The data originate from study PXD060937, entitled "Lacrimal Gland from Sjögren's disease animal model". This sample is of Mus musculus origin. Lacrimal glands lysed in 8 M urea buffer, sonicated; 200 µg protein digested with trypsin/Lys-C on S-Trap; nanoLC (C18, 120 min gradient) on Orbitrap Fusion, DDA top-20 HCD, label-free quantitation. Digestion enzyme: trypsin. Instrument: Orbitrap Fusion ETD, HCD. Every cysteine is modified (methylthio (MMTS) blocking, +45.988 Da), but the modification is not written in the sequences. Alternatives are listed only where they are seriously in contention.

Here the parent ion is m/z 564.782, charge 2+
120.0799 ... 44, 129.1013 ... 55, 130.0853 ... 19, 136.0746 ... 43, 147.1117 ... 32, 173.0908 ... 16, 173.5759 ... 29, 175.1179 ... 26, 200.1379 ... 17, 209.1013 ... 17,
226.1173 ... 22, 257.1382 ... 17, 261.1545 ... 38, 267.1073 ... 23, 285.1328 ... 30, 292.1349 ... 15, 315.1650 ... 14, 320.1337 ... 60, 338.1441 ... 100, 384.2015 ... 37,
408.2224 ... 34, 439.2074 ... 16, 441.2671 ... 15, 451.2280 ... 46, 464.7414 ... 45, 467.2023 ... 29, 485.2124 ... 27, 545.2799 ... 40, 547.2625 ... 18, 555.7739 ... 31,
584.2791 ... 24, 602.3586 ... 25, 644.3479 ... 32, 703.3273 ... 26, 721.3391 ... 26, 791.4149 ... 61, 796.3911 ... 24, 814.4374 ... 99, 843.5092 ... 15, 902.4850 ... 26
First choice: EAHFVHFNK, 99%
Molecular formula: C53H73N15O13; Share of listed intensity explained: 64%; Bonds covered: 7 of 8; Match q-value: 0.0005; Cleavage: one end was not made by the enzyme; Order not fixed by the main ion series: E1-A2
What each peak is: 120.0799 immonium F, 129.1013 y1-H2O, 130.0853 y1-NH3, 147.1117 y1, 173.0908 a2, 209.1013 int. AH, 257.1382 int. HF-CO, 261.1545 y2, 285.1328 int. HF, 320.1337 b3-H2O, 338.1441 b3, 384.2015 int. HFV, 408.2224 y3, 464.7414 y7++, 467.2023 b4-H2O, 485.2124 b4, 545.2799 y4, 555.7739 parent-H2O++, 584.2791 b5, 644.3479 y5, 703.3273 b6-H2O, 721.3391 b6, 791.4149 y6